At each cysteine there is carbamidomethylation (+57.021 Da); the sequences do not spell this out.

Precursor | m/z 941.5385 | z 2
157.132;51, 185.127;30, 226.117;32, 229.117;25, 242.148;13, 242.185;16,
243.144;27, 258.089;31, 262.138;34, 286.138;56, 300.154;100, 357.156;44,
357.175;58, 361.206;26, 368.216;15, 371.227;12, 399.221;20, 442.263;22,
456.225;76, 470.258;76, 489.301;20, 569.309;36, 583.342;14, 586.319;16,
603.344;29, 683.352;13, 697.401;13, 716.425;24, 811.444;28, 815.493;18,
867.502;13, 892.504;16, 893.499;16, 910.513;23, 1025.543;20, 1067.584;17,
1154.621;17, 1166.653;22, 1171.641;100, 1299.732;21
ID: AIDLGLKPCVVINKVDK
Est. probability: 98%
Modified residues: only the fixed ones; Error: -7.1 ppm; Matched intensity: 80%; Protein: Large ribosomal subunit assembly factor BipA (bipA, A5FA32); Location: 115-131; Taxon: Flavobacterium johnsoniae; Measured neutral mass: 1881.062 Da; Order taken from the database: A1-I2, L4-G5, P8-V10, D16-K17
Fragment assignments:
157.132;51 <a(2)>, 185.127;30 <b(2)>, 226.117;32 <none>, 229.117;25 <int(ID)>, 242.148;13 <none>, 242.185;16 <int(LK)>,
243.144;27 <int(NK)>, 258.089;31 <int(PC)>, 262.138;34 <y(2)>, 286.138;56 <int(DLG)>, 300.154;100 <b(3)>, 357.156;44 <int(PCV)>,
357.175;58 <none>, 361.206;26 <y(3)>, 368.216;15 <none>, 371.227;12 <none>, 399.221;20 <int(IDLG)>, 442.263;22 <a(5)>,
456.225;76 <int(PCVV)>, 470.258;76 <b(5)>, 489.301;20 <y(4)>, 569.309;36 <int(PCVVI)>, 583.342;14 <b(6)>, 586.319;16 <y(10)^2>,
603.344;29 <y(5)>, 683.352;13 <int(PCVVIN)>, 697.401;13 <b(13)^2>, 716.425;24 <y(6)>, 811.444;28 <none>, 815.493;18 <y(7)>,
867.502;13 <none>, 892.504;16 <none>, 893.499;16 <none>, 910.513;23 <none>, 1025.543;20 <none>, 1067.584;17 <b(10)>,
1154.621;17 <y(10)-NH3>, 1166.653;22 <b(11)>, 1171.641;100 <y(10)>, 1299.732;21 <y(11)>

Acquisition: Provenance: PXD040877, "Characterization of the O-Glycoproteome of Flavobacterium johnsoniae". The sample under study is from Flavobacterium johnsoniae UW101. The digest was prepared with trypsin. For these measurements the instrument was Orbitrap Fusion Lumos.